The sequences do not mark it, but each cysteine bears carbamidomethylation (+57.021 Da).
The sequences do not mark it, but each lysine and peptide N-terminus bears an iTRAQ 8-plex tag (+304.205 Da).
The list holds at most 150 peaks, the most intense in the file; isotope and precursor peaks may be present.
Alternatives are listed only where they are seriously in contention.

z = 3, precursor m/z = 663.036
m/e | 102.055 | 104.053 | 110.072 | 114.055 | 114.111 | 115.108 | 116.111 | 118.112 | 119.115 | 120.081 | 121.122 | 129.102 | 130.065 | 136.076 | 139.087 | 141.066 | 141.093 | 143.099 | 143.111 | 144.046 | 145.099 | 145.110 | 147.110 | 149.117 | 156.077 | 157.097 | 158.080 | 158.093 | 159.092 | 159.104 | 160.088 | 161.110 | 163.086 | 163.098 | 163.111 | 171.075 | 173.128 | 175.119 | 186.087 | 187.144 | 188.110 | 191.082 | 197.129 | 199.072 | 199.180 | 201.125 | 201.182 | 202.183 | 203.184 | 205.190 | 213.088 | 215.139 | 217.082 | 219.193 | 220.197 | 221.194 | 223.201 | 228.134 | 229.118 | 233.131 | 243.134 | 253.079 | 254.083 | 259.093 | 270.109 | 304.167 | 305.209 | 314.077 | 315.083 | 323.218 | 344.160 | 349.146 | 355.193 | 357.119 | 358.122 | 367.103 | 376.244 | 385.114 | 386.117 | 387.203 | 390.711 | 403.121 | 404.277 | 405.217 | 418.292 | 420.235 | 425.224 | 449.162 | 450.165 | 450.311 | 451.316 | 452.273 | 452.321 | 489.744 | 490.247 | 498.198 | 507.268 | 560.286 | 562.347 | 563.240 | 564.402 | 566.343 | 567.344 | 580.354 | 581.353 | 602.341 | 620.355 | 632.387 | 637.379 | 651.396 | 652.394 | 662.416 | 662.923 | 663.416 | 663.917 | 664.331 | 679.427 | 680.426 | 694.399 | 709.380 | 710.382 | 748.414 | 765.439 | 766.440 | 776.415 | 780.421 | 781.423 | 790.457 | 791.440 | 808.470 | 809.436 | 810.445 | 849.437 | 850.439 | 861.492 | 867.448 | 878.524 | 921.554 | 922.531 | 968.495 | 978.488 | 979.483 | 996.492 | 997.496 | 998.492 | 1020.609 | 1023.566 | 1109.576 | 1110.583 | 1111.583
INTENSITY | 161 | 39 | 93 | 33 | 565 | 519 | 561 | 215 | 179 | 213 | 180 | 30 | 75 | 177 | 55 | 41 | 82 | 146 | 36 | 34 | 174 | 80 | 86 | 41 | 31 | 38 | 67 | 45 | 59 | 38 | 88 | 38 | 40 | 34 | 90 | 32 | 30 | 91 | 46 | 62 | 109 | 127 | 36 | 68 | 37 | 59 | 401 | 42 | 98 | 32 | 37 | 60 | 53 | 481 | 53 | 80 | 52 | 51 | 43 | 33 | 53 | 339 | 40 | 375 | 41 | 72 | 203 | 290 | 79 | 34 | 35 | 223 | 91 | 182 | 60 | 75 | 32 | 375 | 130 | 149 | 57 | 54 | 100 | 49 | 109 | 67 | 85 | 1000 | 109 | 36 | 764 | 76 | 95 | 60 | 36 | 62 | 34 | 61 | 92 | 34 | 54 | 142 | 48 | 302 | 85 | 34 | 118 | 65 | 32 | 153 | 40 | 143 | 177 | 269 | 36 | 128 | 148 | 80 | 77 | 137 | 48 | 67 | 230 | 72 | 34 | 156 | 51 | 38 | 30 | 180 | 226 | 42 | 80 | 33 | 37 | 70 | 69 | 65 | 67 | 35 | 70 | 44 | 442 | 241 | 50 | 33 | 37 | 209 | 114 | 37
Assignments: y(1) 451.316, reporter 114.111, reporter 116.111, reporter 115.108, b(6) 996.492, y(2) 580.354, b(6) isotope 997.496, y(4) 765.439, reporter 118.112, b(7) 1109.576, reporter 121.122, reporter 119.115, E immonium 102.055, b(4) 780.421, y(3) 651.396, b(3) 709.380, b(7) isotope 1110.583, y(1) isotope 452.321, y(2)-H2O 562.347, y(2) isotope 581.353, b(5)-H2O 849.437, y(4) isotope 766.440, b(5) 867.448, b(6)-H2O 978.488, y(5) 878.524, y(4)-NH3 748.414, b(4) isotope 781.423, b(6) 2nd isotope 998.492, b(3) isotope 710.382, b(6)-H2O isotope 979.483, y(3) isotope 652.394, b(7) 2nd isotope 1111.583, y(5)-NH3 861.492, a(6) 968.495, b(5)-H2O isotope 850.439
Shortlist:
1. FQEASELINAEK [firm, 99%]
Molecular formula: C74[13C]14H143N21[15N]2O28 | Explained intensity: 35% | Bonds covered: 9 of 11 | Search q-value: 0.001 | Taxon: Penaeus vannamei | Residues whose order the peaks leave open: F1-E3

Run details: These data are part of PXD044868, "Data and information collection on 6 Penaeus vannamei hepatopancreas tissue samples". Source organism: Penaeus vannamei. Recorded for this sample: material: hepatopancreas; treatment: white spot syndrome virus infection; time: 12 h post infection. The proteins had been digested by trypsin. The spectra were recorded on Q Exactive HF.